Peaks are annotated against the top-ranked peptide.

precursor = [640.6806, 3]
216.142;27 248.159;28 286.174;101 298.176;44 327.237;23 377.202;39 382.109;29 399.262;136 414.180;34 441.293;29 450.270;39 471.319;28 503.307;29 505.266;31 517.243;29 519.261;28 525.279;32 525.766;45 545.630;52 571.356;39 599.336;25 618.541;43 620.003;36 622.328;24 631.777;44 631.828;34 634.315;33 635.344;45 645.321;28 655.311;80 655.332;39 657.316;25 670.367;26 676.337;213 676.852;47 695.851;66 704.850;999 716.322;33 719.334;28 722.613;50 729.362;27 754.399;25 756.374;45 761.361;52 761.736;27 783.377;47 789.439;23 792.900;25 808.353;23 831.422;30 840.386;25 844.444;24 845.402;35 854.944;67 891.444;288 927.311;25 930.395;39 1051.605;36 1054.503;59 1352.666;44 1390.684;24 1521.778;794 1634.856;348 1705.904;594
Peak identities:
- 248.159: y(2)
- 377.202: y(3)
- 655.311: y(5)
- 891.444: y(7)
- 1054.503: y(8)
- 676.337: y(11)++
- 704.850: y(12)++
- 1521.778: y(13)
- 1634.856: y(14)
- 1705.904: y(15)
- 286.174: b(3)
- 399.262: b(4)
- 1390.684: y(12)-H2O
- 695.851: y(12)-H2O++
- 844.444: y(15)-H2O++
- 298.176: int(PSL)
Peptide candidates:
1. TLAIIGPSLYHVMFETK - 99%
Formula: C90H142N20O24S | Calculated monoisotopic mass: 1919.0227 Da | Precursor error: -1.4 ppm | Intensity explained: 70% | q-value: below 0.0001 | Protein match: NADP-dependent alcohol dehydrogenase (SAMN05444388_10952, A0A1M5RZC6) | Taxon: Flavobacterium johnsoniae | Neutral mass: 1919.020 Da | Order not shown by the fragments: T1-L2, P7-L9, H11-V12, M13-F14, T16-K17

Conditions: The analysed material came from Flavobacterium johnsoniae. Proteolysis was carried out with trypsin. Instrument for these spectra: timsTOF Pro.